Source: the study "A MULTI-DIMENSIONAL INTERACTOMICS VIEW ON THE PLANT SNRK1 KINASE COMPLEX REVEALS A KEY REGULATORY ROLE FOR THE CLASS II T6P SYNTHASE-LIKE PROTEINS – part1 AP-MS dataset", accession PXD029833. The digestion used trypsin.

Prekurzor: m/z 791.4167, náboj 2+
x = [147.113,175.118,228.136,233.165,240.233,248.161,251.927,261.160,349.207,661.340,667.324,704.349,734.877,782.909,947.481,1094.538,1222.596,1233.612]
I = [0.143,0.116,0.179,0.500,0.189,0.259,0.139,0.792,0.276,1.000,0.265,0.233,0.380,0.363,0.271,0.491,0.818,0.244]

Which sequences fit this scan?
IFVQFSRPEETTK
Certainty: 99%

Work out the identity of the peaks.
147.113 y1+ | 248.161 y2+ | 349.207 y3+ | 704.349 y6+ | 947.481 y8+ | 1094.538 y9+ | 1222.596 y10+ | 661.340 y11++ | 734.877 y12++ | 261.160 b2+ | 1233.612 b10+ | 233.165 a2+ | 782.909 precursor-NH3++ | 228.136 int. VQ

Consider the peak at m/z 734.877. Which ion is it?
m/z 734.877: y12++, the last 12 residues (FVQFSRPEETTK), charge 2+.